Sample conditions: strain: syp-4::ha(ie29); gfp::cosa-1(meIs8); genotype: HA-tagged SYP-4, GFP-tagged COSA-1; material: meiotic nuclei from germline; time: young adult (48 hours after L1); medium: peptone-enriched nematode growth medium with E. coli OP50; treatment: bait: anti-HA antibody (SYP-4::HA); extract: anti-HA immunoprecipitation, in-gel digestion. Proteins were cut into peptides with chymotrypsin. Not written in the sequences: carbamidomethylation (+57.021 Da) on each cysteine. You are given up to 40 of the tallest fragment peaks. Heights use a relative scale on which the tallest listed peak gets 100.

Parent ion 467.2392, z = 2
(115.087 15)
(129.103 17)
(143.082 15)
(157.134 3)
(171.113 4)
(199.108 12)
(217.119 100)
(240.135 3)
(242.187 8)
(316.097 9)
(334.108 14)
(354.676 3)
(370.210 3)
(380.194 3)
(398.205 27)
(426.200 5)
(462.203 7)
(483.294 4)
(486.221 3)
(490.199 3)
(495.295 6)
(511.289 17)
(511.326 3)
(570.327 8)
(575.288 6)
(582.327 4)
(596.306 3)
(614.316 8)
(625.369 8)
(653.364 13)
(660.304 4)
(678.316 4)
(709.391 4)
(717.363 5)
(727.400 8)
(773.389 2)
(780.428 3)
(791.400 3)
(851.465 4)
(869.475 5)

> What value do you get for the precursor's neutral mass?
932.464 Da, calculated as (m/z − 1.00728) × 2.

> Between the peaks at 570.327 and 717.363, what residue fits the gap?
That is a gap of 147.036, so it matches methionine (M) with oxidation (residue mass 147.035).

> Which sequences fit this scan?
1) AALKEGM(+15.99)PT - firm, 99%

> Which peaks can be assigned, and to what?
a2	115.087
b2	143.082
y2-H2O	199.108
y2	217.119
LK internal	242.187
EGM(+15.99)-H2O internal	316.097
EGM(+15.99) internal	334.108
KEGM(+15.99) internal	462.203
y5-CH4SO	486.221
b5-H2O	495.295
b6	570.327
y6-CH4SO	614.316
b7-CH4SO	653.364
y6-H2O	660.304
y6	678.316
b7	717.363
y7-CH4SO	727.400
y7-H2O	773.389
y7	791.400

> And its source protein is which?
ATP synthase F(0) complex subunit B1, mitochondrial (asb-1, Q20053), residues 212 to 220.

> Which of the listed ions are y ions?
y2, y6 and y7.